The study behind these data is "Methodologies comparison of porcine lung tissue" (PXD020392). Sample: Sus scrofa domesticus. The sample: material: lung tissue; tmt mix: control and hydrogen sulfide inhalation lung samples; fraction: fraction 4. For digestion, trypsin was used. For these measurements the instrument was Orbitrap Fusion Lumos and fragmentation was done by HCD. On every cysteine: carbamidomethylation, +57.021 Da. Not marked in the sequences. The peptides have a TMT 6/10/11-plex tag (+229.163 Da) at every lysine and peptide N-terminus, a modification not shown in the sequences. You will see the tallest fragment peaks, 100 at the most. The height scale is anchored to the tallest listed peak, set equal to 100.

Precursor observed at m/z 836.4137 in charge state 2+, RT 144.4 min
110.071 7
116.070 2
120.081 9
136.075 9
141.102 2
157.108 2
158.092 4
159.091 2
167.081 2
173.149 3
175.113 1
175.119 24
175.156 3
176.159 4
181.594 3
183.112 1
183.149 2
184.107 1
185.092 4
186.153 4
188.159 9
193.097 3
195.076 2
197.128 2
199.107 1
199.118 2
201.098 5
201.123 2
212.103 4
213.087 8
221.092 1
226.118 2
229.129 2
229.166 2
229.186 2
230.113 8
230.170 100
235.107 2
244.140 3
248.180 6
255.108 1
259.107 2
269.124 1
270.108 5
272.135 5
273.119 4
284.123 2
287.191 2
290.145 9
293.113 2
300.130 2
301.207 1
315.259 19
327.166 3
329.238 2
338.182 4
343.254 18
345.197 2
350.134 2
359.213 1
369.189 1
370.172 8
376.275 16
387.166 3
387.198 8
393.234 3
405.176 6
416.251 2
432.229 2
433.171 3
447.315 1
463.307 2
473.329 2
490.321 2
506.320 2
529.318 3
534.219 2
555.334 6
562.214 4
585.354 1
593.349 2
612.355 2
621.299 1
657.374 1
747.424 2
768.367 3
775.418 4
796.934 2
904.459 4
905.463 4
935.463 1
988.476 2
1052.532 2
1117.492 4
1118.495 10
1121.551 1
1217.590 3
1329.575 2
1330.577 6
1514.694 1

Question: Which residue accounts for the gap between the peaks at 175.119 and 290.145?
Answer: Gap 115.026: asparagine (N) with deamidation, residue mass 115.027.

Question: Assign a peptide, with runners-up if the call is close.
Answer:
1. LPDGYEFSFPN[Deamidated]R: 0.99

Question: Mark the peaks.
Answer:
imm. F: 120.081
imm. Y: 136.075
y(1)-18: 157.108
y(1)-17: 158.092
y(1): 175.119
cleaved tag: 230.170
int(PDG): 270.108
y(2)-18: 272.135
y(2)-17: 273.119
y(2): 290.145
a(1): 315.259
b(1): 343.254
int(GYE): 350.134
y(3)-18: 369.189
y(3)-17: 370.172
y(3): 387.198
int(PDGY): 433.171
b(3): 555.334
int(PDGYE): 562.214
b(4): 612.355
y(5): 621.299
a(5): 747.424
y(6): 768.367
b(5): 775.418
b(6): 904.459
b(6) M+1: 905.463
y(9): 1117.492
y(11): 1329.575